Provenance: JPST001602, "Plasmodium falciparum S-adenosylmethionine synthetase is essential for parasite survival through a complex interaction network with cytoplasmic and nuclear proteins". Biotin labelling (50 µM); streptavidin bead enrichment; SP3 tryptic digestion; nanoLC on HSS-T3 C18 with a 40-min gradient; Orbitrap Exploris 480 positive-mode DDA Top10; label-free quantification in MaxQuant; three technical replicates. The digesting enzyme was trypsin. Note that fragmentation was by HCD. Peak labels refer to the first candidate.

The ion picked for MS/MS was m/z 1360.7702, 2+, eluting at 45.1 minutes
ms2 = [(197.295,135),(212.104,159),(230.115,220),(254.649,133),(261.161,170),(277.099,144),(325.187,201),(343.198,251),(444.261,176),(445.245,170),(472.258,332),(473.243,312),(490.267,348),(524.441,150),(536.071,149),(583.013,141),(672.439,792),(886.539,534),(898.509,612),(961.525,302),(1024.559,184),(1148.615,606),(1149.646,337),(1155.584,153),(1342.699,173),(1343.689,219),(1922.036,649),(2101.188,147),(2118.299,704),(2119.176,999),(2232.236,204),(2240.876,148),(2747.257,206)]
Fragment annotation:
- 212.10: b(2)-H2O
- 230.12: b(2)
- 325.19: b(3)-H2O
- 343.20: b(3)
- 472.26: b(4)-H2O
- 473.24: b(4)-NH3
- 490.27: b(4)
- 898.51: y(9)
- 961.53: y(19)++
- 1922.04: y(19)
- 2101.19: y(21)-NH3
Proposed sequence: QTIFLPVPGLIDASELKPGDLVGVNK - uncertain
Precursor neutral mass: 2719.526 Da